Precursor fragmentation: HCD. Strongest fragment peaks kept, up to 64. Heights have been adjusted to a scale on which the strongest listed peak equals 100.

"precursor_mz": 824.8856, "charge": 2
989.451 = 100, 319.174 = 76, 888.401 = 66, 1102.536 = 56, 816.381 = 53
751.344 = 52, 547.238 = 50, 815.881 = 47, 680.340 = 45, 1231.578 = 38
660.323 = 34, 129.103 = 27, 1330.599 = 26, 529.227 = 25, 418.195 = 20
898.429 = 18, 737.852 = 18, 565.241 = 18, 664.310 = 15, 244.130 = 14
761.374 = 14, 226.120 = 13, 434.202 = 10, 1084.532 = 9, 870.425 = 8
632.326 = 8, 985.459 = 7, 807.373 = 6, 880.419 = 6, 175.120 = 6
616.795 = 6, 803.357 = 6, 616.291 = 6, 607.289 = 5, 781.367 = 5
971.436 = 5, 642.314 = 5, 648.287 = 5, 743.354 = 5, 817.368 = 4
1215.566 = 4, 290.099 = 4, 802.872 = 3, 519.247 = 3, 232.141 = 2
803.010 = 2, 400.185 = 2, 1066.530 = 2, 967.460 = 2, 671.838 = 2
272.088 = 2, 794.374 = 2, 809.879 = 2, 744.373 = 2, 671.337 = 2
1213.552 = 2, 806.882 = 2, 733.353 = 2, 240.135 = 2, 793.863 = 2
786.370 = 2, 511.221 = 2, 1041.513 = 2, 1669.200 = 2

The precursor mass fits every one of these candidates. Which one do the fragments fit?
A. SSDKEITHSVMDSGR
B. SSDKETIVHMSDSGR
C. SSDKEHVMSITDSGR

SSDKEITHSVMDSGR, listed as A. Matched b and y ions stand at 25 for A, 18 for B and 15 for C.

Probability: 99%
Peak annotations:
y1	175.12
y2	232.14
y3	319.17
y4	434.20
y5	565.24
y6	664.31
y7	751.34
y8	888.40
y9	989.45
y10	1102.54
y11	1231.58
y11++	616.29
y12++	680.34
y13++	737.85
y14++	781.37
b3	290.10
b4	418.20
b5	547.24
b6	660.32
b7	761.37
b8	898.43
b9	985.46
b10	1084.53
b11	1215.57
b12	1330.60
y9-H2O	971.44
y11-H2O++	607.29
y12-H2O++	671.34
b3-H2O	272.09
b4-H2O	400.19
b5-H2O	529.23
b6-H2O	642.31
b7-H2O	743.35
b8-H2O	880.42
b9-H2O	967.46
b10-H2O	1066.53
a6	632.33
prec-H2O++	815.88
prec-NH3++	816.38
internal-DK	244.13
y11++ iso1	616.80
y12-H2O++ iso1	671.84